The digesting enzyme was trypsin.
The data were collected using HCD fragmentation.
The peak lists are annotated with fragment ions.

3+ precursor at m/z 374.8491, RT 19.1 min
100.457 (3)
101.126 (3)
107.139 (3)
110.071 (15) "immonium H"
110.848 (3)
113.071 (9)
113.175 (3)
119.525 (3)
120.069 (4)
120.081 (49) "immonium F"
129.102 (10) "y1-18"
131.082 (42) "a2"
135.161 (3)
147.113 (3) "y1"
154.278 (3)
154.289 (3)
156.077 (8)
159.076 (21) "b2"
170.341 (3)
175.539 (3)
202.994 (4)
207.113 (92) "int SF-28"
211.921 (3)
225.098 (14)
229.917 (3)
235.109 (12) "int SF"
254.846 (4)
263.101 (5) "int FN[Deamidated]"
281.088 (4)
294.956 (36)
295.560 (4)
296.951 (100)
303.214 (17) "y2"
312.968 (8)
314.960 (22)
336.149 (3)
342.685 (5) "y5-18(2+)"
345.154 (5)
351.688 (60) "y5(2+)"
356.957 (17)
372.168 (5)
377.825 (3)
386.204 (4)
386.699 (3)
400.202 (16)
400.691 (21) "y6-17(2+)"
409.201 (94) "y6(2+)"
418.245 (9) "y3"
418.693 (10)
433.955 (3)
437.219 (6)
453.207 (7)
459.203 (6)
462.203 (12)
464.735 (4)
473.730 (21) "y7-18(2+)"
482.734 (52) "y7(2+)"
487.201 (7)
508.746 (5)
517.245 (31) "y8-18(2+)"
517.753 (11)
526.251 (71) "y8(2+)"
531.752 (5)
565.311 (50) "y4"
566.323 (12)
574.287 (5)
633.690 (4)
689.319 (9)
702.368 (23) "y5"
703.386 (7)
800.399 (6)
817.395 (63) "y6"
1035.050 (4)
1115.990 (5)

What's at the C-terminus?
Lysine, symbol K.

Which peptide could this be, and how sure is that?
ASFN[Deamidated]HFDRK (prob. 99%)

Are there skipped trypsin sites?
1: after R8.